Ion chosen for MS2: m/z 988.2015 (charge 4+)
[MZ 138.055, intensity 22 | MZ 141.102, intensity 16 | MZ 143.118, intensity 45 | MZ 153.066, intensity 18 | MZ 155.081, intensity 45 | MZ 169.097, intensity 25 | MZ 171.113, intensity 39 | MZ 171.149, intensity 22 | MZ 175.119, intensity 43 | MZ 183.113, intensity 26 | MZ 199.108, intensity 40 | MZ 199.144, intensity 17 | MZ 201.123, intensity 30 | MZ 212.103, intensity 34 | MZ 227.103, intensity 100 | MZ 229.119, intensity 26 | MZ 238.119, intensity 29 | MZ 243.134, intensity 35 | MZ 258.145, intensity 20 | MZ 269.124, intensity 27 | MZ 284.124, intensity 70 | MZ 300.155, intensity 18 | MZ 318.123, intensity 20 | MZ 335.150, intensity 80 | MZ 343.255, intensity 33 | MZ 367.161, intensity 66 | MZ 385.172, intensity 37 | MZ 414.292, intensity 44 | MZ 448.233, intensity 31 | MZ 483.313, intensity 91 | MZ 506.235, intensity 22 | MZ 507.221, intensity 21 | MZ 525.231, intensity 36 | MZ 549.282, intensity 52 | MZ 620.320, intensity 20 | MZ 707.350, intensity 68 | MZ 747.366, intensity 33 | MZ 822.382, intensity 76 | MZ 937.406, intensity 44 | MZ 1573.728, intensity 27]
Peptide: unassigned
Observed mass: 3948.777 Da

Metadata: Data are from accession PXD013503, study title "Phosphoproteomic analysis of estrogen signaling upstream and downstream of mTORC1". The sample is from Homo sapiens. Conditions of this sample: strain: MCF-7; material: cells; mixed conditions: estrogen; estrogen plus rapamycin. Run on Q Exactive.